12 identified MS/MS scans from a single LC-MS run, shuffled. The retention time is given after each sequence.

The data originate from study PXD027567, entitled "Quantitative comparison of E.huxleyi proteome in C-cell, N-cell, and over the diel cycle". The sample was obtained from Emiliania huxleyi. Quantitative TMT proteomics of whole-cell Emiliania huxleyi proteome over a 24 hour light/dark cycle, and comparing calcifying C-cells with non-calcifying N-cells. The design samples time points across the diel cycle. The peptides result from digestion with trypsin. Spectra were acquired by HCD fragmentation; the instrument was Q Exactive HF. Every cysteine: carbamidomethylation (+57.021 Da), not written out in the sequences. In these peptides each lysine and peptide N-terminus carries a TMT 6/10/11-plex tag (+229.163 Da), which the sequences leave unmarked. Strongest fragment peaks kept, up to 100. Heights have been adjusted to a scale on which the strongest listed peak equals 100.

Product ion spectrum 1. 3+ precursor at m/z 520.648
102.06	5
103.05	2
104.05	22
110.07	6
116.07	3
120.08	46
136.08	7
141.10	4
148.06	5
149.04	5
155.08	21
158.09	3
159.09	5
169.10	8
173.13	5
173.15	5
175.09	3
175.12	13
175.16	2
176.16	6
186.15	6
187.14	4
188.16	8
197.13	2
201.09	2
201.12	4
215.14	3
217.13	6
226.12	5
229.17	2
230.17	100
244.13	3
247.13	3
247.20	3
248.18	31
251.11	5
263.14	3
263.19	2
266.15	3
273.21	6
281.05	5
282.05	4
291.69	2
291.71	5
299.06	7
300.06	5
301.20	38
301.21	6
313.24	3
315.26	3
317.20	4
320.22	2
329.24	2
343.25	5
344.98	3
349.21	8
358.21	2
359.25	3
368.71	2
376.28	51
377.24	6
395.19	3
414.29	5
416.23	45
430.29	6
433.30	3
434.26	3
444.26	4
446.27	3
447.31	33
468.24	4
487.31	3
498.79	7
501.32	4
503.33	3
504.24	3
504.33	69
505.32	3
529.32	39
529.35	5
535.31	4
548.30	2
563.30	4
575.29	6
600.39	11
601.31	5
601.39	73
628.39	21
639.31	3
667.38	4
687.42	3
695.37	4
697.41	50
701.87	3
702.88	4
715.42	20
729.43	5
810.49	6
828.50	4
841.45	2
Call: ADLVSLMPGAK
How sure: 0.99
Alternative assignments: none close
Fragment annotation:
m/z 104.05: immonium M
m/z 155.08: internal PG
m/z 173.13: internal SL-CO
m/z 201.12: internal SL
m/z 226.12: internal PGA
m/z 230.17: cleaved tag
m/z 273.21: a1
m/z 301.20: y4++
m/z 301.21: b1
m/z 359.25: y1-NH3
m/z 376.28: y1
m/z 416.23: b2
m/z 430.29: y2-NH3
m/z 447.31: y2
m/z 487.31: y3-NH3
m/z 501.32: a3
m/z 504.33: y3
m/z 529.32: b3
m/z 600.39: a4
m/z 601.39: y4
m/z 628.39: b4
m/z 687.42: a5
m/z 697.41: b5-H2O
m/z 715.42: b5
m/z 810.49: b6-H2O
m/z 828.50: b6
Recorded at 177.3 min

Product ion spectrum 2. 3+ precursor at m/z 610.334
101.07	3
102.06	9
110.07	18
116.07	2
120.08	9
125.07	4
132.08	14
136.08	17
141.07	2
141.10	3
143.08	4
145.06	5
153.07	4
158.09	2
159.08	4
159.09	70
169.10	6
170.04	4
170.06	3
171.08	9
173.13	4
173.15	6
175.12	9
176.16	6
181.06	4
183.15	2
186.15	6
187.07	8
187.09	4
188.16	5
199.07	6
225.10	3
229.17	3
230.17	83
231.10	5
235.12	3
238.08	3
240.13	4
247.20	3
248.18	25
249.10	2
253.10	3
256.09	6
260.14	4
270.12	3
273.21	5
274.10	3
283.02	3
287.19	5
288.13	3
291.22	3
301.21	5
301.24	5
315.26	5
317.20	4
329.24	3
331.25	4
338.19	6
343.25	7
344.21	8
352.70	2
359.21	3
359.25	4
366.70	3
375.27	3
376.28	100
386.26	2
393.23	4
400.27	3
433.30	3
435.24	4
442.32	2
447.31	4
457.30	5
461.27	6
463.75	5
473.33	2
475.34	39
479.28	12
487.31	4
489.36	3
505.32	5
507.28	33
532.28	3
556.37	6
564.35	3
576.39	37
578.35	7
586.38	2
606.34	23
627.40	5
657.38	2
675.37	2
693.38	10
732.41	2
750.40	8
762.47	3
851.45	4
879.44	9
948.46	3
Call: GGYVSGESTWTVK
How sure: 0.99
Alternative assignments: none close
Fragment annotation:
m/z 102.06: immonium E
m/z 136.08: immonium Y
m/z 145.06: internal SG
m/z 159.08: internal GE-CO
m/z 159.09: immonium W
m/z 187.07: internal GE
m/z 230.17: cleaved tag
m/z 256.09: internal SGE-H2O
m/z 260.14: internal TW-CO
m/z 270.12: internal TW-H2O
m/z 274.10: internal SGE
m/z 287.19: b1
m/z 288.13: internal TW
m/z 344.21: b2
m/z 359.25: y1-NH3
m/z 376.28: y1
m/z 475.34: y2
m/z 479.28: a3
m/z 507.28: b3
m/z 576.39: y3
m/z 578.35: a4
m/z 606.34: b4
m/z 675.37: b5-H2O
m/z 693.38: b5
m/z 750.40: b6
m/z 762.47: y4
m/z 851.45: a7
m/z 879.44: b7
m/z 948.46: b8-H2O
Recorded at 124.1 min

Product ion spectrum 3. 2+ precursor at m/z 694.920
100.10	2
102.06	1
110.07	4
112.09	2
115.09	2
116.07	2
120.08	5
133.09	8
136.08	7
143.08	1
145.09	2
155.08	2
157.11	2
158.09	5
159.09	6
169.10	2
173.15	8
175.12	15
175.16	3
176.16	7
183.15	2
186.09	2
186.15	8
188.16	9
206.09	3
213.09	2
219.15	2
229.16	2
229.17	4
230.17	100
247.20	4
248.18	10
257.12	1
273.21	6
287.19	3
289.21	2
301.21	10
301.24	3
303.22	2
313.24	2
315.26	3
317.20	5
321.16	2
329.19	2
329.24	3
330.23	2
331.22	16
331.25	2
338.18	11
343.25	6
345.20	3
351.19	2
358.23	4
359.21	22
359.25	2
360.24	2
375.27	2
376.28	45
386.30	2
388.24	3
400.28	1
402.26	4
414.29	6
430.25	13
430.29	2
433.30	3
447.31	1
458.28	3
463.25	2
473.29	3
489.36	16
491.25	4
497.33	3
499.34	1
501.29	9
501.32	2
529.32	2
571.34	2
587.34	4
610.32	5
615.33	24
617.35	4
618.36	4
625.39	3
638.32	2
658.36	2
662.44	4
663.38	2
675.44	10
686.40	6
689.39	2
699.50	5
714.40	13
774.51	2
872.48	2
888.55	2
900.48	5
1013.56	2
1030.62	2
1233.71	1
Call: EAANVWIK
How sure: 0.99
Alternative assignments: none close
Fragment annotation:
m/z 102.06: immonium E
m/z 159.09: immonium W
m/z 230.17: cleaved tag
m/z 257.12: internal AAN
m/z 331.22: a1
m/z 359.21: b1
m/z 359.25: y1-NH3
m/z 376.28: y1
m/z 402.26: a2
m/z 430.25: b2
m/z 473.29: a3
m/z 489.36: y2
m/z 501.29: b3
m/z 587.34: a4
m/z 615.33: b4
m/z 675.44: y3
m/z 686.40: precursor-NH3++
m/z 714.40: b5
m/z 774.51: y4
m/z 872.48: a6
m/z 888.55: y5
m/z 900.48: b6
m/z 1013.56: b7
m/z 1030.62: y7
Recorded at 122.4 min

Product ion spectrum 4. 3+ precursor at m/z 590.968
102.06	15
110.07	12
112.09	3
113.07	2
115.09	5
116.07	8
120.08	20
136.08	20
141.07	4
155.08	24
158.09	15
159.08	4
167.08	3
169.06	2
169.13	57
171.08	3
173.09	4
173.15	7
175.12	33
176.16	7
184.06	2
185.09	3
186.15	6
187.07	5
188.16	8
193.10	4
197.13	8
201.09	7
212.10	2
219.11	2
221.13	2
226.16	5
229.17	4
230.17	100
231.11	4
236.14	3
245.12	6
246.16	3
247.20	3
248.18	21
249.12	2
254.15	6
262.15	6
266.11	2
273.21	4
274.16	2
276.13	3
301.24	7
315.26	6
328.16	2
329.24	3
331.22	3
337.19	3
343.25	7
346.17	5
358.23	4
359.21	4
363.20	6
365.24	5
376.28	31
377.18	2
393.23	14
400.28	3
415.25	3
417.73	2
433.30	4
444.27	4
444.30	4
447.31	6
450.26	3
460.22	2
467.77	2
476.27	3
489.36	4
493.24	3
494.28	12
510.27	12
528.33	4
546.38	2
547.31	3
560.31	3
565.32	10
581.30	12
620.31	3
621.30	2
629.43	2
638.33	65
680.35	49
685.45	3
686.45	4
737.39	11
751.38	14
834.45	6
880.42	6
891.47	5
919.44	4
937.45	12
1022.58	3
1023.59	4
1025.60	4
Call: YTADAEGPVGAFTSR
How sure: 0.99
Alternative assignments: none close
Fragment annotation:
m/z 102.06: immonium E
m/z 112.09: immonium R-NH3
m/z 120.08: immonium F
m/z 136.08: immonium Y
m/z 155.08: internal GP
m/z 158.09: y1-NH3
m/z 159.08: internal AD-CO
m/z 169.13: internal PV-CO
m/z 173.09: internal TA
m/z 175.12: y1
m/z 187.07: internal AD
m/z 197.13: internal PV
m/z 201.09: internal AE
m/z 219.11: internal AF
m/z 221.13: internal FT-CO
m/z 230.17: cleaved tag
m/z 231.11: internal FT-H2O
m/z 245.12: y2-NH3
m/z 249.12: internal FT
m/z 254.15: internal GPV
m/z 262.15: y2
m/z 276.13: internal GAF
m/z 346.17: y3-NH3
m/z 363.20: y3
m/z 365.24: a1
m/z 377.18: internal GAFT
m/z 393.23: b1
m/z 417.73: y8++
m/z 460.22: y14+++
m/z 476.27: b2-H2O
m/z 493.24: y4-NH3
m/z 494.28: b2
m/z 510.27: y4
m/z 547.31: b3-H2O
m/z 565.32: b3
m/z 581.30: y5
m/z 620.31: y6-H2O
m/z 621.30: y6-NH3
m/z 638.33: y6
m/z 680.35: b4
m/z 737.39: y7
m/z 751.38: b5
m/z 834.45: y8
m/z 880.42: b6
m/z 891.47: y9
m/z 919.44: b7-H2O
m/z 937.45: b7
Recorded at 124.7 min

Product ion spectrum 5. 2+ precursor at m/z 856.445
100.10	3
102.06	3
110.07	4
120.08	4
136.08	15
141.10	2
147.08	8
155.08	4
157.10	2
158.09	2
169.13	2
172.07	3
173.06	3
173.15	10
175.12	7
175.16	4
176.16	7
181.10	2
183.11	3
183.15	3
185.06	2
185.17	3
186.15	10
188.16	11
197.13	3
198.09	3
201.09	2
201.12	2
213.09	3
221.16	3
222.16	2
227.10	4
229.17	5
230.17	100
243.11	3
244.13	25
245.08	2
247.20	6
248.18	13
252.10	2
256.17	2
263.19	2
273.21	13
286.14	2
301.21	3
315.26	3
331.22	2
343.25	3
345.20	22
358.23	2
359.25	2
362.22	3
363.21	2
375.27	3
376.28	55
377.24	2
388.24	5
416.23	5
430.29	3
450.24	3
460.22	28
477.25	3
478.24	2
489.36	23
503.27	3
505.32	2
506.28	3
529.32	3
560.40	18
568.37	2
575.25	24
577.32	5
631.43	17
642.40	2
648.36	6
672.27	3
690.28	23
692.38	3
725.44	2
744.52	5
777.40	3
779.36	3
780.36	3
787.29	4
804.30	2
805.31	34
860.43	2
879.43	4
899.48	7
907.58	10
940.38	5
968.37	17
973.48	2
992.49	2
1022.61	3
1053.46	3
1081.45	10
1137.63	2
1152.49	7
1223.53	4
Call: DDDDDYLAALK
How sure: 0.99
Alternative assignments: none close
Fragment annotation:
m/z 136.08: immonium Y
m/z 230.17: cleaved tag
m/z 256.17: internal LAA
m/z 345.20: b1
m/z 359.25: y1-NH3
m/z 376.28: y1
m/z 460.22: b2
m/z 489.36: y2
m/z 560.40: y3
m/z 575.25: b3
m/z 631.43: y4
m/z 672.27: b4-H2O
m/z 690.28: b4
m/z 744.52: y5
m/z 787.29: b5-H2O
m/z 805.31: b5
m/z 907.58: y6
m/z 940.38: a6
m/z 968.37: b6
m/z 1022.61: y7
m/z 1053.46: a7
m/z 1081.45: b7
m/z 1137.63: y8
m/z 1152.49: b8
m/z 1223.53: b9
Recorded at 165.4 min

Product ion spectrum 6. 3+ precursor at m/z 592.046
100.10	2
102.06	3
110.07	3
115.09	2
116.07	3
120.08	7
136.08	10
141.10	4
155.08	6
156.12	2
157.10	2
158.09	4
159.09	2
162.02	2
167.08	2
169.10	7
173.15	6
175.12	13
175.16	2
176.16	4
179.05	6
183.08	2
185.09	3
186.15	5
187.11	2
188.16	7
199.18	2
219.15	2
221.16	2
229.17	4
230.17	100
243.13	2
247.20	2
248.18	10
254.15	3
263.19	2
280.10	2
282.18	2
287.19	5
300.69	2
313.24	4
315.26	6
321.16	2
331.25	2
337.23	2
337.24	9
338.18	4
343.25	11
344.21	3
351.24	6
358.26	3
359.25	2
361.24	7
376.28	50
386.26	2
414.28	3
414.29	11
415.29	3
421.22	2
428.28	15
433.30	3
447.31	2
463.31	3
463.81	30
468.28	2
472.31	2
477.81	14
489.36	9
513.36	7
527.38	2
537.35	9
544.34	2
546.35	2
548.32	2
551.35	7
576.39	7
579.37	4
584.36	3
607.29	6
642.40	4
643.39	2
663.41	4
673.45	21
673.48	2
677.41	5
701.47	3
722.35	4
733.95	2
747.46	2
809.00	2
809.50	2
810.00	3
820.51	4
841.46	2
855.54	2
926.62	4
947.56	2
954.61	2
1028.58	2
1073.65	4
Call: GGKPGVFPSLK
How sure: 0.99
Alternative assignments: none close
Fragment annotation:
m/z 120.08: immonium F
m/z 230.17: cleaved tag
m/z 254.15: internal PGV
m/z 287.19: b1
m/z 337.23: y4++
m/z 344.21: b2
m/z 351.24: b3++
m/z 358.26: y1-H2O
m/z 359.25: y1-NH3
m/z 376.28: y1
m/z 428.28: b5++
m/z 477.81: b6++
m/z 489.36: y2
m/z 551.35: b7++
m/z 576.39: y3
m/z 643.39: b9++
m/z 673.45: y4
m/z 673.48: a3
m/z 701.47: b3
m/z 820.51: y5
m/z 855.54: b5
m/z 926.62: a6
m/z 954.61: b6
m/z 1073.65: y8
Recorded at 122.6 min

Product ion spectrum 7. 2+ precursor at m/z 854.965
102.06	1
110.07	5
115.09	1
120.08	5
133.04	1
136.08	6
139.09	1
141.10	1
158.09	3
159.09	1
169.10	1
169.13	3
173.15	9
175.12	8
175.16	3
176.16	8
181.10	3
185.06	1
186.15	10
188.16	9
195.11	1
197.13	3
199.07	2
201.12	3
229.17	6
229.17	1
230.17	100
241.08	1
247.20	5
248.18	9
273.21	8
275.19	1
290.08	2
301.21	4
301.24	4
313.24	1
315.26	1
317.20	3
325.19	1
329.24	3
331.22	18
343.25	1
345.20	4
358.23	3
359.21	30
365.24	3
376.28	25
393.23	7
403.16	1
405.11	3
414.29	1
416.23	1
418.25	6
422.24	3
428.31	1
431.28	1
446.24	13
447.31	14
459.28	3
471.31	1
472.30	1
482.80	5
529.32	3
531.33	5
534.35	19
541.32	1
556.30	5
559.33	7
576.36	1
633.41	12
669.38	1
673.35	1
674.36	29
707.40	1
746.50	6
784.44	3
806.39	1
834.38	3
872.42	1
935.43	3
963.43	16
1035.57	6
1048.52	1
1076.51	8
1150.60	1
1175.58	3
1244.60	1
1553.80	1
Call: ESLDCEIVSAK
How sure: 0.99
Alternative assignments: none close
Fragment annotation:
m/z 102.06: immonium E
m/z 133.04: immonium C(cam)
m/z 201.12: internal SL
m/z 230.17: cleaved tag
m/z 290.08: internal CE
m/z 331.22: a1
m/z 359.21: b1
m/z 365.24: y5-NH3++
m/z 376.28: y1
m/z 403.16: internal CEI
m/z 405.11: internal DCE
m/z 418.25: a2
m/z 446.24: b2
m/z 447.31: y2
m/z 531.33: a3
m/z 534.35: y3
m/z 541.32: b3-H2O
m/z 559.33: b3
m/z 633.41: y4
m/z 674.36: b4
m/z 746.50: y5
m/z 806.39: a5
m/z 834.38: b5
m/z 935.43: a6
m/z 963.43: b6
m/z 1035.57: y7
m/z 1048.52: a7
m/z 1076.51: b7
m/z 1150.60: y8
m/z 1175.58: b8
m/z 1244.60: b9-H2O
Recorded at 126.3 min

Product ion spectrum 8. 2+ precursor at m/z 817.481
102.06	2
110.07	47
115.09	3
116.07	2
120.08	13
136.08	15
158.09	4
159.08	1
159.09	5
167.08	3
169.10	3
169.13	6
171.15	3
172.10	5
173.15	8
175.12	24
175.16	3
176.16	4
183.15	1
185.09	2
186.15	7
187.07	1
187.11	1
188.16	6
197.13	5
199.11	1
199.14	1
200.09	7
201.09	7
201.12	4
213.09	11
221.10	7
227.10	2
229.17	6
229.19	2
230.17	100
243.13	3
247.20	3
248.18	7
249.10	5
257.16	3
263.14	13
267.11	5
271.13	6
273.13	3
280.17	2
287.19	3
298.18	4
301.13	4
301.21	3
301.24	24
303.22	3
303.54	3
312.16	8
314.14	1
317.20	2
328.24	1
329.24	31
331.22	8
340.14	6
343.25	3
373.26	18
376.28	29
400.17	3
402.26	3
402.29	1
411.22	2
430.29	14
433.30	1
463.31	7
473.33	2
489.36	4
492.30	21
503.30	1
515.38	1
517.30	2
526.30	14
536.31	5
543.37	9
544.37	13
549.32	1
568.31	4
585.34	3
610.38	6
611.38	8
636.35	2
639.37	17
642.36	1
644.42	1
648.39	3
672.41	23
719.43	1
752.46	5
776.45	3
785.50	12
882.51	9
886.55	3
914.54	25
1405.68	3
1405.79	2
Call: VYFLPVTPDVVR
How sure: 0.99
Alternative assignments: none close
Fragment annotation:
m/z 120.08: immonium F
m/z 136.08: immonium Y
m/z 158.09: y1-NH3
m/z 175.12: y1
m/z 230.17: cleaved tag
m/z 257.16: y2-NH3
m/z 280.17: internal PVT-H2O
m/z 298.18: internal PVT
m/z 301.24: a1
m/z 312.16: internal PDV
m/z 314.14: internal TPD
m/z 329.24: b1
m/z 373.26: y3
m/z 411.22: internal PDVV
m/z 492.30: b2
m/z 568.31: y5-NH3
m/z 585.34: y5
m/z 611.38: a3
m/z 639.37: b3
m/z 752.46: b4
m/z 882.51: y8
Recorded at 204.1 min

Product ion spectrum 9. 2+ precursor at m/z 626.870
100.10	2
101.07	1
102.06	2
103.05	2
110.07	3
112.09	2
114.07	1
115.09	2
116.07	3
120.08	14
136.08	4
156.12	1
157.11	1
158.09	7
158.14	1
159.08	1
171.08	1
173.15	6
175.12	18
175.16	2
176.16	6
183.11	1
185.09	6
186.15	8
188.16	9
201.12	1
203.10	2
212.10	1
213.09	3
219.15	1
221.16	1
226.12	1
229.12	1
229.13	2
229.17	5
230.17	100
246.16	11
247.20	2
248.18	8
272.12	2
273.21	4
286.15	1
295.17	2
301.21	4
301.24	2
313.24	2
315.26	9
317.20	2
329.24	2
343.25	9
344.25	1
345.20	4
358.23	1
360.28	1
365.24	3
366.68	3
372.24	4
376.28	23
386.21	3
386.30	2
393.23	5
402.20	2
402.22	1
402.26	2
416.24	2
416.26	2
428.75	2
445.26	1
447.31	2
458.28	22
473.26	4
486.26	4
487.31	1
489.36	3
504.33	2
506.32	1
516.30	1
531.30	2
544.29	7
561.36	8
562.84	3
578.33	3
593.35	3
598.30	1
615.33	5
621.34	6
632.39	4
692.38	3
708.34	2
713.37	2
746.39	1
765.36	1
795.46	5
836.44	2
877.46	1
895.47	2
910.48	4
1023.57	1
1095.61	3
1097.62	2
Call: IDYAGQK
How sure: 0.99
Alternative assignments: none close
Fragment annotation:
m/z 101.07: immonium Q
m/z 136.08: immonium Y
m/z 230.17: cleaved tag
m/z 315.26: a1
m/z 343.25: b1
m/z 376.28: y1
m/z 458.28: b2
m/z 487.31: y2-NH3
m/z 504.33: y2
m/z 561.36: y3
m/z 593.35: a3
m/z 621.34: b3
m/z 632.39: y4
m/z 692.38: b4
m/z 795.46: y5
m/z 877.46: b6
m/z 910.48: y6
Recorded at 65.7 min

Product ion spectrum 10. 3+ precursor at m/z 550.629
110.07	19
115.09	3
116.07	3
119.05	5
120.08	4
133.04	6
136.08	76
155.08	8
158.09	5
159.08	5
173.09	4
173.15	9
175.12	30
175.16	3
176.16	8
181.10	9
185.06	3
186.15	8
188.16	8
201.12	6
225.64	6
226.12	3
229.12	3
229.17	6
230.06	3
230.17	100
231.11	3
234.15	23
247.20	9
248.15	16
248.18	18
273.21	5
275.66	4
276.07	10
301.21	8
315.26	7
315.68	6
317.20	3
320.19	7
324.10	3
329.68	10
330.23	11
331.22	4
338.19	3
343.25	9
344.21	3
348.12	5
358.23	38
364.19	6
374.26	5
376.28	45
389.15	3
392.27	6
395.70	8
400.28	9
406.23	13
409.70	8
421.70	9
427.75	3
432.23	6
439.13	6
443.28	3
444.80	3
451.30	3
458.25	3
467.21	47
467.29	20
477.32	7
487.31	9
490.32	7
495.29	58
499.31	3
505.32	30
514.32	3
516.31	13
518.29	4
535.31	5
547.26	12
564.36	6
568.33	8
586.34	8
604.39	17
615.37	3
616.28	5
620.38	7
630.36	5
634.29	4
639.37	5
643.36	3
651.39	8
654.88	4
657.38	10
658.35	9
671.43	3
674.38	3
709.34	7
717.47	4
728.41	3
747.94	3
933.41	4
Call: QHYCDLVEK
How sure: 0.99
Alternative assignments: none close
Fragment annotation:
m/z 110.07: immonium H
m/z 133.04: immonium C(cam)
m/z 136.08: immonium Y
m/z 201.12: internal DL-CO
m/z 229.12: internal DL
m/z 230.17: cleaved tag
m/z 248.15: b2++
m/z 276.07: internal CD
m/z 324.10: internal YC
m/z 329.68: b3++
m/z 330.23: a1
m/z 358.23: b1
m/z 376.28: y1
m/z 389.15: internal CDL
m/z 409.70: b4++
m/z 439.13: internal YCD
m/z 467.21: b5++
m/z 467.29: a2
m/z 487.31: y2-H2O
m/z 495.29: b2
m/z 505.32: y2
m/z 604.39: y3
m/z 630.36: a3
m/z 658.35: b3
m/z 717.47: y4
m/z 933.41: b5
Recorded at 66.0 min

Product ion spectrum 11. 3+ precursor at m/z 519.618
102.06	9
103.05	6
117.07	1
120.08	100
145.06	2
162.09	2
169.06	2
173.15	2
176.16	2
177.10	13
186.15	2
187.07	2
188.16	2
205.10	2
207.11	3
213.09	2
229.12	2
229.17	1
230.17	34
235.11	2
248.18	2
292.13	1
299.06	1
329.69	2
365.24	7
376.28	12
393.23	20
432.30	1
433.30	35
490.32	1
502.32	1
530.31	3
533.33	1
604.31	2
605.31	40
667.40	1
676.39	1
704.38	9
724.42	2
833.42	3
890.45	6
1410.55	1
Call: YPDVEGFSGK
How sure: 0.99
Alternative assignments: none close
Fragment annotation:
m/z 102.06: immonium E
m/z 117.07: internal SG-CO
m/z 120.08: immonium F
m/z 145.06: internal SG
m/z 169.06: internal EG-H2O
m/z 177.10: internal GF-CO
m/z 187.07: internal EG
m/z 205.10: internal GF
m/z 207.11: internal FS-CO
m/z 213.09: internal PD
m/z 229.12: internal VE
m/z 230.17: cleaved tag
m/z 235.11: internal FS
m/z 292.13: internal GFS
m/z 365.24: a1
m/z 376.28: y1
m/z 393.23: b1
m/z 433.30: y2
m/z 502.32: y3-H2O
m/z 605.31: b3
m/z 667.40: y4
m/z 676.39: a4
m/z 704.38: b4
m/z 724.42: y5
m/z 833.42: b5
m/z 890.45: b6
Recorded at 130.1 min

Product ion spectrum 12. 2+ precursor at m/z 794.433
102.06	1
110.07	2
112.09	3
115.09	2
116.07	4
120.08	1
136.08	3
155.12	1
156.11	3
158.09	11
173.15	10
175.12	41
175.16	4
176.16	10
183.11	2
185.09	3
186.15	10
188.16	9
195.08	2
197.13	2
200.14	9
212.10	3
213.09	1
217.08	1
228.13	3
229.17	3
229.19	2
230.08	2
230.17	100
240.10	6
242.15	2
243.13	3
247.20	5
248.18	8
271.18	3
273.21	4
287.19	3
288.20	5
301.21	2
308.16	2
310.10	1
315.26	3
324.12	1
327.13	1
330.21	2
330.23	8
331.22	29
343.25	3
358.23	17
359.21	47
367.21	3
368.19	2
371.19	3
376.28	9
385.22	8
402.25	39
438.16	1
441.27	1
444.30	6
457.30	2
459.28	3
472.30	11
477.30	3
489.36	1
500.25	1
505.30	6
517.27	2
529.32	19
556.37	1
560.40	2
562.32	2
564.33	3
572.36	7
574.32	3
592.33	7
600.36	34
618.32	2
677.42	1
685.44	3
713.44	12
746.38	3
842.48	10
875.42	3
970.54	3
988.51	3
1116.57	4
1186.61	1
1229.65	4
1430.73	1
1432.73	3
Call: ELGAIEQTDNLR
How sure: 0.99
Alternative assignments: none close
Fragment annotation:
m/z 102.06: immonium E
m/z 112.09: immonium R-NH3
m/z 158.09: y1-NH3
m/z 175.12: y1
m/z 200.14: internal NL-CO
m/z 217.08: internal TD
m/z 228.13: internal NL
m/z 230.08: internal DN
m/z 230.17: cleaved tag
m/z 242.15: internal LGA
m/z 243.13: internal IE
m/z 271.18: y2-NH3
m/z 288.20: y2
m/z 331.22: a1
m/z 359.21: b1
m/z 371.19: internal IEQ
m/z 385.22: y3-NH3
m/z 402.25: y3
m/z 444.30: a2
m/z 472.30: b2
m/z 500.25: y4-NH3
m/z 517.27: y4
m/z 529.32: b3
m/z 572.36: a4
m/z 600.36: b4
m/z 618.32: y5
m/z 685.44: a5
m/z 713.44: b5
m/z 746.38: y6
m/z 842.48: b6
m/z 875.42: y7
m/z 970.54: b7
m/z 988.51: y8
m/z 1116.57: y10
m/z 1186.61: b9
m/z 1229.65: y11
Recorded at 111.9 min